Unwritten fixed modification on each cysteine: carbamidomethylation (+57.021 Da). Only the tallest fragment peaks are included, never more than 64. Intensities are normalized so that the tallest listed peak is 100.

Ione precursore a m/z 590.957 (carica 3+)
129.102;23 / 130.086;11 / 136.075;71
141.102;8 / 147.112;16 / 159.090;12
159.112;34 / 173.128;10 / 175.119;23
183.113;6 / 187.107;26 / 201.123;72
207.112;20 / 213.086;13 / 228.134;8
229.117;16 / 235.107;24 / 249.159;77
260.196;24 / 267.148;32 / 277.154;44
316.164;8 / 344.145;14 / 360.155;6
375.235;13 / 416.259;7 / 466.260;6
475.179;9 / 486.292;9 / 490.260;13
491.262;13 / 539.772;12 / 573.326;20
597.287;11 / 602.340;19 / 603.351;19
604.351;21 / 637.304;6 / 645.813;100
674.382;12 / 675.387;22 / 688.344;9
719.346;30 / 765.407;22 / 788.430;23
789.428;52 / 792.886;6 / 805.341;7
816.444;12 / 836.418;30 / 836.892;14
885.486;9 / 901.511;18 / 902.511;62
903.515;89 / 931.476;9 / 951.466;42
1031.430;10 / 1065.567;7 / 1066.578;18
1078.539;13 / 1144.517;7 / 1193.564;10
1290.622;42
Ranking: no reliable match
Measured neutral mass: 1769.849 Da

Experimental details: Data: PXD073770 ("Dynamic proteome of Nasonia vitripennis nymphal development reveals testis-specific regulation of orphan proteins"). The sample was obtained from Nasonia vitripennis. The protein sample was treated with trypsin for digestion. Which instrument? Q Exactive HF.